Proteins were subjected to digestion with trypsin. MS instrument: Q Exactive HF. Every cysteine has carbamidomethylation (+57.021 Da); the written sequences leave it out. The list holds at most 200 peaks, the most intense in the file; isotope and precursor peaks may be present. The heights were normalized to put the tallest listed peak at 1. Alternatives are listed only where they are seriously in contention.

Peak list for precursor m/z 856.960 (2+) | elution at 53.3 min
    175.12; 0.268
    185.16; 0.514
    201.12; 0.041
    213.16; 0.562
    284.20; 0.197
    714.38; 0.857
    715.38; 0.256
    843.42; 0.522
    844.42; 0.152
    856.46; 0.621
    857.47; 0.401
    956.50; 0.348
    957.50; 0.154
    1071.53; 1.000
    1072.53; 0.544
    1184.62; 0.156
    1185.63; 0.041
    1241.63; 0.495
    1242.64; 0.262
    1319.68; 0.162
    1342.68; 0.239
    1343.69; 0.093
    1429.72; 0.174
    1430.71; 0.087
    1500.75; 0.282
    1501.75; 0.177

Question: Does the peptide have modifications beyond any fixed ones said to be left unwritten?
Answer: No, there is none to report.

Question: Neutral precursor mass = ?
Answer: Multiplying (m/z − 1.00728) by 2 gives a neutral mass of 1711.905 Da.

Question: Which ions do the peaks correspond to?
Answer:
| m/z | ion |
|---|---|
| 175.12 | y1 |
| 185.16 | a2 |
| 213.16 | b2 |
| 284.20 | b3 |
| 714.38 | y6 |
| 715.38 | y6 iso1 |
| 843.42 | y7 |
| 844.42 | y7 iso1 |
| 956.50 | y8 |
| 957.50 | y8 iso1 |
| 1071.53 | y9 |
| 1072.53 | y9 iso1 |
| 1184.62 | y10 |
| 1241.63 | y11 |
| 1242.64 | y11 iso1 |
| 1342.68 | y12 |
| 1343.69 | y12 iso1 |
| 1429.72 | y13 |
| 1430.71 | y13 iso1 |
| 1500.75 | y14 |
| 1501.75 | y14 iso1 |

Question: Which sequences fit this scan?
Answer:
- VIASTGLDLEPEELAR, probability 99%

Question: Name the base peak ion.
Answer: Peak m/z 1071.53 -> y9: the last 9 residues (DLEPEELAR), charge 1+.

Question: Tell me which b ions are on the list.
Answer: b2 and b3.

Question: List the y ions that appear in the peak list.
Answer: y1, y6, y7, y8, y9, y10, y11, y12, y13 and y14.

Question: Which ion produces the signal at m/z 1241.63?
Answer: mz=1241.63; ion=y11; description=the last 11 residues (GLDLEPEELAR), charge 1+